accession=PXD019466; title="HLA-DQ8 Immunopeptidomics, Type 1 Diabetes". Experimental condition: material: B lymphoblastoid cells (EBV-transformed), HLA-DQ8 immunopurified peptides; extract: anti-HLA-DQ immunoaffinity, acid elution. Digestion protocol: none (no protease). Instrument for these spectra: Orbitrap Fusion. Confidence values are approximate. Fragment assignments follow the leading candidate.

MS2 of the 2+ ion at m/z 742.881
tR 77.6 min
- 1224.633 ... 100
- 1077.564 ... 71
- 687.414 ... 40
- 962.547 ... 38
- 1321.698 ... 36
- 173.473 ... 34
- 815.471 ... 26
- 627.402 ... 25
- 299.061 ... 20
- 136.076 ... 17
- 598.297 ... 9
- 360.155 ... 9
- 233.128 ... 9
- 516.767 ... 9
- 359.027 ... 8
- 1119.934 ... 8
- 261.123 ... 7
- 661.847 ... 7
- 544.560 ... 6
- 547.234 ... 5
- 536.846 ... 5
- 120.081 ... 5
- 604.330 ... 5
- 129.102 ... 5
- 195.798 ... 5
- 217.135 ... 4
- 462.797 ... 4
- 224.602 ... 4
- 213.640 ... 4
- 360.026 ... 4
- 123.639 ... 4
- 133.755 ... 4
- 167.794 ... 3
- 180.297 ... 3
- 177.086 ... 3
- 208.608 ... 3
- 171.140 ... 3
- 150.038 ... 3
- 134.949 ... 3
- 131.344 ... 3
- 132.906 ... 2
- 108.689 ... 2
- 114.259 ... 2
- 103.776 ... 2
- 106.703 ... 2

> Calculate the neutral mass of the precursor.
1483.747 Da = 2 × (m/z − 1.00728).

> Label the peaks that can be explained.
  177.086 y2 +TG
  687.414 y7
  815.471 y8 +Q
  962.547 y9 +F
  1077.564 y10 +D
  1224.633 y11 +F
  1321.698 y12 +P
  261.123 b2 +YP
  598.297 b10++
  233.128 a2
  360.155 int PFD
  120.081 imm(F)
  136.076 imm(Y)

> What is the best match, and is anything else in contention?
YPFDFQGARIITG (confidence 99%)

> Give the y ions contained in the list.
y2, y7, y8, y9, y10, y11 and y12.

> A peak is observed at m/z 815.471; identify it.
m/z 815.471 is due to y8, that is, the last 8 residues (QGARIITG), charge 1+.